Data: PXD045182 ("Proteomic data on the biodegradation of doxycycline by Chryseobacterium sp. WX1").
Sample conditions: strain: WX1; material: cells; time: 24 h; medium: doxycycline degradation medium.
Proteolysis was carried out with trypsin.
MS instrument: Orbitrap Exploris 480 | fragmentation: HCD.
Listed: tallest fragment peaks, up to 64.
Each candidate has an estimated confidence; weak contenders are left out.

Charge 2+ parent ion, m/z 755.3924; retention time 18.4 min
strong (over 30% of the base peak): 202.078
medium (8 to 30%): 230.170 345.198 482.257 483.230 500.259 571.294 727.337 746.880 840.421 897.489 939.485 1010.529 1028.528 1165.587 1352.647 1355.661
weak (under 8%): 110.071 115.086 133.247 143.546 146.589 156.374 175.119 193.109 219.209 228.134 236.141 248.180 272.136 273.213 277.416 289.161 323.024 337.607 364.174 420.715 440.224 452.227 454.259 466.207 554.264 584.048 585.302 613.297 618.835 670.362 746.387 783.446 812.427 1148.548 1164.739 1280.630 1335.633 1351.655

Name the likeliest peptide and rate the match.
[TMT6plex]-DHMNLVAPNNR
Estimated probability: 99%
Also possible: nothing close

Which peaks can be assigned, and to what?
110.071: imm(H), 175.119: y1, 228.134: internal-NL, 230.170: tag ion, 272.136: y2-NH3, 289.161: y2, 345.198: b1, 420.715: b5 2+, 454.259: a2, 482.257: b2, 483.230: y4-NH3, 500.259: y4, 554.264: y5-NH3, 571.294: y5, 585.302: a3, 613.297: b3, 670.362: y6, 727.337: b4, 746.387: precursor-H2O 2+, 746.880: precursor-NH3 2+, 783.446: y7, 812.427: a5, 840.421: b5, 897.489: y8, 939.485: b6, 1010.529: b7, 1028.528: y9, 1165.587: y10

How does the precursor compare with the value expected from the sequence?
From the calculated m/z, 755.3933, an error of -1.2 ppm follows.